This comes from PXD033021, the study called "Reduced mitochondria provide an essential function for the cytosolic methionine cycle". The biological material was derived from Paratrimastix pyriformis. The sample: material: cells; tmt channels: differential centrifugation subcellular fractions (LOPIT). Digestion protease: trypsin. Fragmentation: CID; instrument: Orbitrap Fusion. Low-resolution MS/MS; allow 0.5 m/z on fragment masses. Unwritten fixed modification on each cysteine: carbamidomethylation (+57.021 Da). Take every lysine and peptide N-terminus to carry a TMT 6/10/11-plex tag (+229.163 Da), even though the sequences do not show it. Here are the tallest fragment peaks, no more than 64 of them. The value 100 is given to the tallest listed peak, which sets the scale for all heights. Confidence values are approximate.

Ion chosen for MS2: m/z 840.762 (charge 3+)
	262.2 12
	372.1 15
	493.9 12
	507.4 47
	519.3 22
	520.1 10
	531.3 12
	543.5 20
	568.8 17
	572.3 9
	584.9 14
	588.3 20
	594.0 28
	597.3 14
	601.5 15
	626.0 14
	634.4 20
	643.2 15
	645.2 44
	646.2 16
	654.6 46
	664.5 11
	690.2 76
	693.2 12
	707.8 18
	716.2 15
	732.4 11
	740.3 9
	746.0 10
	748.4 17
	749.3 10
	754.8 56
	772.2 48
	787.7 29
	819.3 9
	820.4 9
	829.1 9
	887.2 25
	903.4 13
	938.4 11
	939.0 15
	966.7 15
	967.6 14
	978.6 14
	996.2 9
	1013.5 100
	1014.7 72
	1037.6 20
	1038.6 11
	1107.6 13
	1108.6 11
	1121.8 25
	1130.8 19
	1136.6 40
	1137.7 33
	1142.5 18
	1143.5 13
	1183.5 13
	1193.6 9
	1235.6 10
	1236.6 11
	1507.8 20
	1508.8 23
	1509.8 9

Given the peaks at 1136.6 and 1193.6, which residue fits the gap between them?
The two peaks differ by 57.0; this matches glycine (G), residue mass 57.0.

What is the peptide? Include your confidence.
1) FNLQSFAVGGGAEPEAAGGPTASR (high)

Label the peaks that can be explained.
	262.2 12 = y2
	372.1 15 = none
	493.9 12 = none
	507.4 47 = y11^2
	519.3 22 = none
	520.1 10 = none
	531.3 12 = y5
	543.5 20 = none
	568.8 17 = none
	572.3 9 = y12^2
	584.9 14 = none
	588.3 20 = y6
	594.0 28 = none
	597.3 14 = none
	601.5 15 = none
	626.0 14 = none
	634.4 20 = none
	643.2 15 = none
	645.2 44 = y7
	646.2 16 = y7 iso1
	654.6 46 = b11^2
	664.5 11 = y15^2
	690.2 76 = b12^2
	693.2 12 = y16^2
	707.8 18 = none
	716.2 15 = none
	732.4 11 = b4
	740.3 9 = none
	746.0 10 = none
	748.4 17 = none
	749.3 10 = none
	754.8 56 = b13^2
	772.2 48 = none
	787.7 29 = none
	819.3 9 = none
	820.4 9 = none
	829.1 9 = none
	887.2 25 = none
	903.4 13 = b16^2
	938.4 11 = b17^2
	939.0 15 = none
	966.7 15 = none
	967.6 14 = none
	978.6 14 = none
	996.2 9 = none
	1013.5 100 = y11
	1014.7 72 = none
	1037.6 20 = b7
	1038.6 11 = b7 iso1
	1107.6 13 = none
	1108.6 11 = none
	1121.8 25 = none
	1130.8 19 = none
	1136.6 40 = b8
	1137.7 33 = b8 iso1
	1142.5 18 = y12
	1143.5 13 = y12 iso1
	1183.5 13 = none
	1193.6 9 = b9
	1235.6 10 = none
	1236.6 11 = none
	1507.8 20 = b13
	1508.8 23 = b13 iso1
	1509.8 9 = none

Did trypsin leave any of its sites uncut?
No missed sites.

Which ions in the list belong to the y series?
y2, y5, y6, y7, y11, y12, y15 and y16.

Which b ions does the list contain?
b4, b7, b8, b9, b11, b12, b13, b16 and b17.